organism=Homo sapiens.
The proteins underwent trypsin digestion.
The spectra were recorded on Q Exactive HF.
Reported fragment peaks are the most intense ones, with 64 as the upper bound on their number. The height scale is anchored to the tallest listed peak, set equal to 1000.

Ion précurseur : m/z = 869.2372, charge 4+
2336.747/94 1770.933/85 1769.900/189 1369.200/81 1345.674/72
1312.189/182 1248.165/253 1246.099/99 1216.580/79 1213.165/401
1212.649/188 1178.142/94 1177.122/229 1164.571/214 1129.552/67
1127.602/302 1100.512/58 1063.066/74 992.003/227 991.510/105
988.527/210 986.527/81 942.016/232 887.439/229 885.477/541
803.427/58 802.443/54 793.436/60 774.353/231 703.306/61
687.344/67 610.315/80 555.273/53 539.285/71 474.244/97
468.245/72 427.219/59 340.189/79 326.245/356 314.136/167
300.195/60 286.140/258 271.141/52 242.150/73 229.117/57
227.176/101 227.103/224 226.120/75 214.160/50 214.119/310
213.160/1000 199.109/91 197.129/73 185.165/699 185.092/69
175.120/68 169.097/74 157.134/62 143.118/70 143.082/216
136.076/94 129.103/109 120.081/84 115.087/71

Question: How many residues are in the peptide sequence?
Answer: Peptide length = 31 residues.

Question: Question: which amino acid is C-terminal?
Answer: R, that is, arginine.

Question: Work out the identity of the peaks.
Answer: 175.120 y1 | 687.344 y5 | 986.527 y8 | 1216.580 y10 | 793.436 y13(2+) | 885.477 y15(2+) | 942.016 y16(2+) | 1063.066 y18(2+) | 1127.602 y19(2+) | 1177.122 y20(2+) | 1212.649 y21(2+) | 1248.165 y22(2+) | 1312.189 y23(2+) | 213.160 b2 | 326.245 b3 | 185.165 a2 | 115.087 internal-AA-CO | 143.082 internal-AA | 185.092 internal-SP | 199.109 internal-PE-CO | 227.103 internal-PE | 227.176 internal-LL | 229.117 internal-VE | 242.150 internal-LQ | 271.141 internal-QAA | 314.136 internal-SPE | 427.219 internal-SPEL | 468.245 internal-PELQ | 539.285 internal-IYYV | 610.315 internal-PELQAA | 136.076 immonium Y

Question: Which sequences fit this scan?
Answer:
1. VLLVSPELQAAVEEILPSLKKDDVSIYYVSR - 99%

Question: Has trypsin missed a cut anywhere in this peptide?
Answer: It contains 2, located after K20 and K21.

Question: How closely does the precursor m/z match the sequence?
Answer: Taking 869.2340 as the calculated m/z, the error equals +3.7 ppm.

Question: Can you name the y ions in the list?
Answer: y1, y5, y8, y10, y13, y15, y16, y18, y19, y20, y21, y22 and y23.